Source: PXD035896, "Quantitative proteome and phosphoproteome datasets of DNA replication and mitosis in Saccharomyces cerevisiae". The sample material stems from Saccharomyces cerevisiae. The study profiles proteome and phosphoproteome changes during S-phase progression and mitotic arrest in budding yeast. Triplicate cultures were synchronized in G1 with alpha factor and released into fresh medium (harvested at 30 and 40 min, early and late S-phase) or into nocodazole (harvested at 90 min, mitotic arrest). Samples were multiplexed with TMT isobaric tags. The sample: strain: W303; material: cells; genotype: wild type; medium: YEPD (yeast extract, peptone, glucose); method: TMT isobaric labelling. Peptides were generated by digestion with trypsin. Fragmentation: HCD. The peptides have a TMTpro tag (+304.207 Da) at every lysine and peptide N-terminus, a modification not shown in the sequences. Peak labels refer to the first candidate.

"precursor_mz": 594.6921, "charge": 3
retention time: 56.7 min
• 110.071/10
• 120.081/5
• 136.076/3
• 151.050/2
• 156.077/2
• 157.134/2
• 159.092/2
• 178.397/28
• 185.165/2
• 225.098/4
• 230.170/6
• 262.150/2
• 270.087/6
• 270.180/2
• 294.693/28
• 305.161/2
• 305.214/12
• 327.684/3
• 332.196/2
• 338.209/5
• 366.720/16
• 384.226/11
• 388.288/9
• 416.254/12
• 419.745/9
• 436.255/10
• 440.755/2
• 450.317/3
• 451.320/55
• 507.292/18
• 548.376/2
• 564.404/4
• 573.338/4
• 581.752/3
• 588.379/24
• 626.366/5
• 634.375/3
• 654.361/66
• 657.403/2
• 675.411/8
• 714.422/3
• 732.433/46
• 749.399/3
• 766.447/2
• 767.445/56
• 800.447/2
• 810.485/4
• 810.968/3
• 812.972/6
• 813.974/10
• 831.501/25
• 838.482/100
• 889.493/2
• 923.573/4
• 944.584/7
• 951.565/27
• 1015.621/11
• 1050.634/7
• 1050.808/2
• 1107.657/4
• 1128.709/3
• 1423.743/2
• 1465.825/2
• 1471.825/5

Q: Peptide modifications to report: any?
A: None.

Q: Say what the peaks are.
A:
- 451.320: y1
- 588.379: y2
- 294.693: y2^2
- 675.411: y3
- 338.209: y3^2
- 732.433: y4
- 366.720: y4^2
- 831.501: y5
- 416.254: y5^2
- 944.584: y6
- 1015.621: y7
- 1128.709: y8
- 436.255: b1
- 507.292: b2
- 654.361: b3
- 767.445: b4
- 838.482: b5
- 951.565: b6
- 1050.634: b7
- 1107.657: b8
- 657.403: y3-18
- 714.422: y4-18
- 626.366: a3
- 810.485: a5
- 923.573: a6
- 225.098: internal SH
- 270.180: internal IVG
- 332.196: internal AFL
- 110.071: imm(H)
- 120.081: imm(F)
- 305.214: cleaved tag

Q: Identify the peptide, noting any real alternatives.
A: MAFLAIVGSHK [99%]

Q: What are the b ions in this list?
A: b1, b2, b3, b4, b5, b6, b7 and b8.

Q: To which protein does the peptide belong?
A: Glycogen phosphorylase (GPH1, P06738), residues 493 to 503.